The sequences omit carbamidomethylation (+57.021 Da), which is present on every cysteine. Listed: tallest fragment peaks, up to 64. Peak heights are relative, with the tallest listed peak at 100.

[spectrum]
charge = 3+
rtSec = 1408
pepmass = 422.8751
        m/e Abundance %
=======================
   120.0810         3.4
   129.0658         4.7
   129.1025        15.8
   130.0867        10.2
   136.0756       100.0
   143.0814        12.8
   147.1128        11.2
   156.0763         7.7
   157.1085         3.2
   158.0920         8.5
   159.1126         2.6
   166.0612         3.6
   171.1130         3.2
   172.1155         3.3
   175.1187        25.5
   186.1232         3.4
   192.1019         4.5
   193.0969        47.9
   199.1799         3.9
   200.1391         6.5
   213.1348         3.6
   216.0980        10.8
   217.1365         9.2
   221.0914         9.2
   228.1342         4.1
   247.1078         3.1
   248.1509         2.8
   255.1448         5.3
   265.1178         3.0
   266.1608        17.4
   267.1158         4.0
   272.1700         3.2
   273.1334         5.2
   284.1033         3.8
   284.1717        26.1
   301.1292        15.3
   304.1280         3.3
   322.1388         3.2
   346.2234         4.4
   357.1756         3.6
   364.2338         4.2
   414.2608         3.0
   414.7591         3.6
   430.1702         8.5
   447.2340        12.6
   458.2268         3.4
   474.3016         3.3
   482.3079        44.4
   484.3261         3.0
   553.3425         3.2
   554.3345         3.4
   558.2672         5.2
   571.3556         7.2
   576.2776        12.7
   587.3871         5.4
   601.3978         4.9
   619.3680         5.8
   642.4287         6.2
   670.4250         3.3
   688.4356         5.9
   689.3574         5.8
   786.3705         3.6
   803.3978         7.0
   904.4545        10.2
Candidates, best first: {"AAGYTNIEYHK": "99%"}
Modified residues: none | Chemical formula: C57H83N15O18 | Explained intensity: 46% | Bonds covered: 8 of 10 | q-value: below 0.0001 | Protein match: D-3-phosphoglycerate dehydrogenase (serA, B4F0P9) | Position in protein: 29-39 | Protein's organism: Proteus mirabilis | Precursor neutral mass: 1265.603 Da | Order taken from the database: G3-Y4
Peak assignments: 129.1025 (y1-H2O) | 130.0867 (y1-NH3) | 136.0756 (Imm-Y) | 143.0814 (b2) | 147.1128 (y1) | 266.1608 (y2-H2O) | 284.1717 (y2) | 304.1280 (int(GYT-H2O)) | 322.1388 (int(GYT)) | 357.1756 (int(NIE)) | 430.1702 (int(EYH)) | 447.2340 (y3) | 458.2268 (int(TNIE)) | 558.2672 (y4-H2O) | 576.2776 (y4) | 689.3574 (y5) | 786.3705 (y6-NH3) | 803.3978 (y6) | 904.4545 (y7)
Further peaks fit a co-eluting peptide: RTLLSVR/2 at m/z 422.77, with 175.1187 (y1) | 474.3016 (y4) | 484.3261 (b4) | 571.3556 (b5) | 587.3871 (y5) | 670.4250 (b6) | 688.4356 (y6)

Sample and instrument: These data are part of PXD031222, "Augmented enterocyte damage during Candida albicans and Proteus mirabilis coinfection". Species in the dataset: Candida albicans and Proteus mirabilis HI4320. Experimental condition: strain: HI4320; medium: KBM cell culture medium; treatment: none (unconditioned medium); time: 5 h. Digested with trypsin. Which instrument? Q Exactive HF.